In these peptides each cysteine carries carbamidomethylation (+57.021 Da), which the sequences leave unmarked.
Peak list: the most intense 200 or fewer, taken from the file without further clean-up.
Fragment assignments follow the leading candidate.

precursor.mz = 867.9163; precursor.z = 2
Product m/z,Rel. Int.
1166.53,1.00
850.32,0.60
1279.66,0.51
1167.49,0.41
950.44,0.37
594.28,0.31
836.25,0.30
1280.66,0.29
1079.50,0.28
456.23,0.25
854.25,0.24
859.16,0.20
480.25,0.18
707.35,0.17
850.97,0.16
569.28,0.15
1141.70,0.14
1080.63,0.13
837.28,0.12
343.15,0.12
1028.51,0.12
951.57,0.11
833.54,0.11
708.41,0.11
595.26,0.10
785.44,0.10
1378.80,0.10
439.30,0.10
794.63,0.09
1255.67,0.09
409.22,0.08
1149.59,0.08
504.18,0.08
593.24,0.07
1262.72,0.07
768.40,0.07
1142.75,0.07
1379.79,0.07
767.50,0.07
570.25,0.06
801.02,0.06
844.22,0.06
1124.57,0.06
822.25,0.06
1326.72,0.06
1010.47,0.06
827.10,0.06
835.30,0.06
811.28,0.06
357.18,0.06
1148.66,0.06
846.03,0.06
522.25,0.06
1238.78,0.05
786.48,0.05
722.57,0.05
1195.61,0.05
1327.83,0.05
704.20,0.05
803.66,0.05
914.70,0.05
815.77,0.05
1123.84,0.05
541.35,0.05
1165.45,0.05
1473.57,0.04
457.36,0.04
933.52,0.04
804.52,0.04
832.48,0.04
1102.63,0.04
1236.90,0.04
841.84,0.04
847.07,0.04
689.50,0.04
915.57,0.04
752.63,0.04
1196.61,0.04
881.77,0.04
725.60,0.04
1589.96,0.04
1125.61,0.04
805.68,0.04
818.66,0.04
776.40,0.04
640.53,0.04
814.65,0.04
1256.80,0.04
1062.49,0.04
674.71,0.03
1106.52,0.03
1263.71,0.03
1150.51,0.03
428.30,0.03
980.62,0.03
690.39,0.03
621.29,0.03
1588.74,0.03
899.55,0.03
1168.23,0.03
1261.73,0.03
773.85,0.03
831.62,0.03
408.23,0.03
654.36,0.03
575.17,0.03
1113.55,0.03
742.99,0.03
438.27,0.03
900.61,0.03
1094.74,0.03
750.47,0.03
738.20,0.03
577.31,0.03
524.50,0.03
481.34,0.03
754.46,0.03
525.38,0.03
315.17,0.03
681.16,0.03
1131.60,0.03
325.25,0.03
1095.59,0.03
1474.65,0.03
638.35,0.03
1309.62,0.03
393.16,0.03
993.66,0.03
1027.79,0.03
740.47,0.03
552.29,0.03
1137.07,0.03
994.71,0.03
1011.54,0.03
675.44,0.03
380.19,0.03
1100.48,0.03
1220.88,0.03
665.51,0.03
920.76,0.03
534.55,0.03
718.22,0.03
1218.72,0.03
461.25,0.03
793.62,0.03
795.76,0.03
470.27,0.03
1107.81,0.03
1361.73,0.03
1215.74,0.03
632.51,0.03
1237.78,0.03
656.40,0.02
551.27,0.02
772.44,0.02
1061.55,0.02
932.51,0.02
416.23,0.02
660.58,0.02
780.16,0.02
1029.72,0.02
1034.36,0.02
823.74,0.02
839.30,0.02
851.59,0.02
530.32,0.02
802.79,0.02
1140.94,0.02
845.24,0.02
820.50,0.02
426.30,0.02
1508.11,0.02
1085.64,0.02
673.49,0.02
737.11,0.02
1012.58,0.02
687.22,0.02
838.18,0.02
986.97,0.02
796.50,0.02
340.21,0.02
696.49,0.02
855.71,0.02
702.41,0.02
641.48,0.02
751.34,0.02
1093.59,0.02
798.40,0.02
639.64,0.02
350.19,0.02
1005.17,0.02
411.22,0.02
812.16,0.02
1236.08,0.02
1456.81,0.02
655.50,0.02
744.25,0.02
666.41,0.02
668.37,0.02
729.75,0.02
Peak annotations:
* 340.21 = b3-NH3
* 357.18 = b3
* 409.22 = y3
* 428.30 = a4
* 438.27 = b4-H2O
* 439.30 = b4-NH3
* 456.23 = b4
* 457.36 = b4 M+1
* 480.25 = y4
* 481.34 = y4 M+1
* 541.35 = a5
* 552.29 = b5-NH3
* 569.28 = b5
* 570.25 = b5 M+1
* 594.28 = y5
* 595.26 = y5 M+1
* 638.35 = b6-H2O
* 656.40 = b6
* 707.35 = y6
* 768.40 = b7-NH3
* 785.44 = b7
* 786.48 = b7 M+1
* 836.25 = y7
* 837.28 = y7 M+1
* 859.16 = parent-H2O(2+)
* 899.55 = b8
* 950.44 = y8
* 951.57 = y8 M+1
* 1010.47 = b9-H2O
* 1028.51 = b9
* 1062.49 = y9-NH3
* 1079.50 = y9
* 1080.63 = y9 M+1
* 1124.57 = b10-NH3
* 1125.61 = b10-NH3 M+1
* 1141.70 = b10
* 1142.75 = b10 M+1
* 1149.59 = y10-NH3
* 1150.51 = y10-NH3 M+1
* 1166.53 = y10
* 1167.49 = y10 M+1
* 1255.67 = b11
* 1256.80 = b11 M+1
* 1279.66 = y11
* 1280.66 = y11 M+1
* 1309.62 = b12-NH3
* 1326.72 = b12
* 1327.83 = b12 M+1
* 1378.80 = y12
* 1379.79 = y12 M+1
* 1588.74 = b14
Best hit: INEVLSENELNAM[Oxidation]DK
P(correct): 0.99
Modifications: oxidation on M13
Monoisotopic mass: 1733.8142 Da
Precursor error: +2.2 ppm
Matched intensity: 53%
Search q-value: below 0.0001
Precursor neutral mass: 1733.818 Da
Residues whose order the peaks leave open: I1-E3, M13-D14

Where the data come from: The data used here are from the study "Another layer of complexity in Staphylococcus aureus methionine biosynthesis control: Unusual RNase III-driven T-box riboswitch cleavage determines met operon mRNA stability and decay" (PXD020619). organism=Staphylococcus aureus subsp. aureus str. Newman. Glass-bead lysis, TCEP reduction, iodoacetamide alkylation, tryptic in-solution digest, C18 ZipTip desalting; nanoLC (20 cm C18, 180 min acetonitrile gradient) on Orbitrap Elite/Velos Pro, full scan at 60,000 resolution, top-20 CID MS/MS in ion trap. Sample conditions: strain: Newman; material: cells; medium: chemically defined medium without methionine; treatment: methionine addition after methionine deprivation; dose: 10 mM methionine; time: 60 min after methionine addition; method: Orbitrap Elite, label-free. The proteins underwent trypsin digestion. Fragmentation = CID. The fragment scans are low resolution (about ±0.5 m/z).